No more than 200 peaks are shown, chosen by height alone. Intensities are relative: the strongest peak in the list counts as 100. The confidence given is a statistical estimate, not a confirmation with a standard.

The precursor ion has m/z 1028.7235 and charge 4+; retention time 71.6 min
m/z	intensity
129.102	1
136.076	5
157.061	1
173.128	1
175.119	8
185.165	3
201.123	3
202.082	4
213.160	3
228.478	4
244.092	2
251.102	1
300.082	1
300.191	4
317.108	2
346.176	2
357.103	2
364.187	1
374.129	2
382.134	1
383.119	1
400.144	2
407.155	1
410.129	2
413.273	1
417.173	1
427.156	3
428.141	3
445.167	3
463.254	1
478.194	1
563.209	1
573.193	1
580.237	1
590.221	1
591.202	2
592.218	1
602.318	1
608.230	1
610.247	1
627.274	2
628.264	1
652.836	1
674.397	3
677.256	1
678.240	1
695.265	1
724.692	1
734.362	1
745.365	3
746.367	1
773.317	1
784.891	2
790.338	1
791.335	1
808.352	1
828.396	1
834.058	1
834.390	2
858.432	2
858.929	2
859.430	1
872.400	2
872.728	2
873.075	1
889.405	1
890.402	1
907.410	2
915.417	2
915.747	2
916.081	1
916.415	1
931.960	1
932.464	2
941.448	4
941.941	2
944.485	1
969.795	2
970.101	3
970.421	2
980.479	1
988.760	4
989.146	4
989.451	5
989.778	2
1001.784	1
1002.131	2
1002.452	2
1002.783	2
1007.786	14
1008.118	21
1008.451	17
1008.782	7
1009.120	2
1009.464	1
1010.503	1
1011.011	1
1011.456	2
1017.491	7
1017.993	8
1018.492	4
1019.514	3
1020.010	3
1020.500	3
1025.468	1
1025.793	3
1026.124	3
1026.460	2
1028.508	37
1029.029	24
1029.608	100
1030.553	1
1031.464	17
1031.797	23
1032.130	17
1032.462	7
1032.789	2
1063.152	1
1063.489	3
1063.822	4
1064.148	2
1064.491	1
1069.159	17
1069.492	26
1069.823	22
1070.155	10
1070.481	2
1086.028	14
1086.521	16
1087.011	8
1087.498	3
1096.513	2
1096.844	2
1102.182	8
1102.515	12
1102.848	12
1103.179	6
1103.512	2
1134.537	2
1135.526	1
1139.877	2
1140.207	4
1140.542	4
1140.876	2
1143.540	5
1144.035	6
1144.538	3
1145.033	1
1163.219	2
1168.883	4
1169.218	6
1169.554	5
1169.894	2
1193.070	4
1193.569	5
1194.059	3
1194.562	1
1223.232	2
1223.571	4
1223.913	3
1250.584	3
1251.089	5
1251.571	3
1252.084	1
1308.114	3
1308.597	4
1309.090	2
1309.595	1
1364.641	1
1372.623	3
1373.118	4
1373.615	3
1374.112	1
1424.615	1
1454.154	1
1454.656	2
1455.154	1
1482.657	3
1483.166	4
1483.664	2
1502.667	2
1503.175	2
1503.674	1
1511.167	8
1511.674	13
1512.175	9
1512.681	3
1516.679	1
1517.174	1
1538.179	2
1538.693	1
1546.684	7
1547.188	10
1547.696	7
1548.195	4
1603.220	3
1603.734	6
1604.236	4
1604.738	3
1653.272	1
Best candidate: SNDGAYSLVLAGGYEDDVDHGNFFTYTGSGGRDLSGNKR
Estimated confidence: 99%
Mods: none
Explained intensity: 65%
Source protein: E3 ubiquitin-protein ligase UHRF1 (UHRF1, Q96T88)
Position in protein: 453-491
Taxon: Homo sapiens
Observed mass: 4110.865 Da
Identified fragments:
- 136.076: immonium Y
- 173.128: int(SL-CO)
- 175.119: y1
- 185.165: int(LV-CO)
- 201.123: int(SL)
- 202.082: b2
- 213.160: int(LV)
- 244.092: int(DGA)
- 251.102: int(YS)
- 300.082: b3-NH3
- 300.191: int(SLV)
- 317.108: b3
- 346.176: int(YSL-H2O)
- 357.103: b4-NH3
- 364.187: int(YSL)
- 374.129: b4
- 407.155: int(DGAY)
- 413.273: int(SLVL)
- 417.173: a5
- 427.156: b5-H2O
- 428.141: b5-NH3
- 445.167: b5
- 463.254: int(YSLV)
- 580.237: a6
- 590.221: b6-H2O
- 591.202: b6-NH3
- 602.318: y12++
- 608.230: b6
- 652.836: y13++
- 674.397: y6
- 677.256: b7-H2O
- 678.240: b7-NH3
- 695.265: b7
- 734.362: y14++
- 784.891: y15++
- 790.338: b8-H2O
- 808.352: b8
- 834.058: y23+++
- 834.390: y23+++ M+1
- 858.432: y16++
- 858.929: y16++ M+1
- 859.430: y16++ M+2
- 872.400: y24+++
- 872.728: y24+++ M+1
- 889.405: b9-H2O
- 890.402: b9-NH3
- 907.410: b9
- 915.417: y25+++
- 915.747: y25+++ M+1
- 916.081: y25+++ M+2
- 916.415: y25+++ M+3
- 931.960: y17++
- 932.464: y17++ M+1
- 980.479: y18-NH3++
- 988.760: y27+++
- 1007.786: y28+++
- 1008.118: y28+++ M+1
- 1008.451: y28+++ M+2
- 1008.782: y28+++ M+3
- 1017.491: y19++
- 1017.993: y19++ M+1
- 1018.492: y19++ M+2
- 1031.464: y29+++
- 1031.797: y29+++ M+1
- 1032.130: y29+++ M+2
- 1032.462: y29+++ M+3
- 1069.159: y30+++
- 1069.492: y30+++ M+1
- 1069.823: y30+++ M+2
- 1070.155: y30+++ M+3
- 1086.028: y20++
- 1086.521: y20++ M+1
- 1102.182: y31+++
- 1102.515: y31+++ M+1
- 1102.848: y31+++ M+2
- 1103.179: y31+++ M+3
- 1134.537: y21-H2O++
- 1139.877: y32+++
- 1140.207: y32+++ M+1
- 1140.542: y32+++ M+2
- 1140.876: y32+++ M+3
- 1143.540: y21++
- 1144.035: y21++ M+1
- 1144.538: y21++ M+2
- 1145.033: y21++ M+3
- 1168.883: y33+++
- 1169.218: y33+++ M+1
- 1169.554: y33+++ M+2
- 1169.894: y33+++ M+3
- 1193.070: y22++
- 1193.569: y22++ M+1
- 1223.232: y34+++
- 1223.571: y34+++ M+1
- 1223.913: y34+++ M+2
- 1250.584: y23++
- 1251.089: y23++ M+1
- 1308.114: y24++
- 1372.623: y25++
- 1373.118: y25++ M+1
- 1373.615: y25++ M+2
- 1374.112: y25++ M+3
- 1454.154: y26++
- 1454.656: y26++ M+1
- 1455.154: y26++ M+2
- 1482.657: y27++
- 1483.166: y27++ M+1
- 1483.664: y27++ M+2
- 1502.667: y28-NH3++
- 1503.175: y28-NH3++ M+1
- 1503.674: y28-NH3++ M+2
- 1511.167: y28++
- 1511.674: y28++ M+1
- 1512.175: y28++ M+2
- 1512.681: y28++ M+3
- 1538.179: y29-NH3++
- 1538.693: y29-NH3++ M+1
- 1546.684: y29++
- 1547.188: y29++ M+1
- 1547.696: y29++ M+2
- 1548.195: y29++ M+3
- 1603.220: y30++
- 1603.734: y30++ M+1
- 1604.236: y30++ M+2
- 1604.738: y30++ M+3

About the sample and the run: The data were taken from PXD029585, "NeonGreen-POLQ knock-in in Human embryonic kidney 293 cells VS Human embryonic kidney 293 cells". The biological material was derived from Homo sapiens. The protease here was trypsin. Mass spectrometer: Orbitrap Exploris 480. Fragmentation method: HCD.